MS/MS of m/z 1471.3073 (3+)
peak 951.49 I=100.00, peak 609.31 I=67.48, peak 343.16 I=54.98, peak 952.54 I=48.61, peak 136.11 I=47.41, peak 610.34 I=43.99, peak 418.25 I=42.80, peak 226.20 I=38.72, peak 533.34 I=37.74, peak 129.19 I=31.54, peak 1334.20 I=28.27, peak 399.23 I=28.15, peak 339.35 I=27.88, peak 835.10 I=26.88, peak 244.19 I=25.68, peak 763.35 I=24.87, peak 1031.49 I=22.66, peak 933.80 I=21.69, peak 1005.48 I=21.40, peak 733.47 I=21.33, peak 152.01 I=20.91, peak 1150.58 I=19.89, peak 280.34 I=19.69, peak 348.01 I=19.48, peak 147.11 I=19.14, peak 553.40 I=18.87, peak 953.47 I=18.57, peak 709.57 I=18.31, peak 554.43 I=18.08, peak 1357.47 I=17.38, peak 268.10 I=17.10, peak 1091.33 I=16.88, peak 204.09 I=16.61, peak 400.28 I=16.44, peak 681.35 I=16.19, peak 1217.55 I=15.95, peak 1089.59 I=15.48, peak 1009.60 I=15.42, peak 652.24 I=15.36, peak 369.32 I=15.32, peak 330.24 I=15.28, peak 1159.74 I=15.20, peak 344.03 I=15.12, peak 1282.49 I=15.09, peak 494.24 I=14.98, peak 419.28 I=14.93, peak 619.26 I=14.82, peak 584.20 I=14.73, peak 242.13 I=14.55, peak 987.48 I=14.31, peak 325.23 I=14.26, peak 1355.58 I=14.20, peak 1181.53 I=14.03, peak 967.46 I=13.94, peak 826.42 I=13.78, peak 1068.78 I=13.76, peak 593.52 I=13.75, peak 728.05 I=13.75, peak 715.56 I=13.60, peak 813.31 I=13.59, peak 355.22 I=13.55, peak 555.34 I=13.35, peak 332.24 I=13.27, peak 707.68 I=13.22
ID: unknown

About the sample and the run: Sample source (organism): Mus musculus. Instrument = Orbitrap Fusion Lumos. The fragment scans are low resolution (about ±0.5 m/z).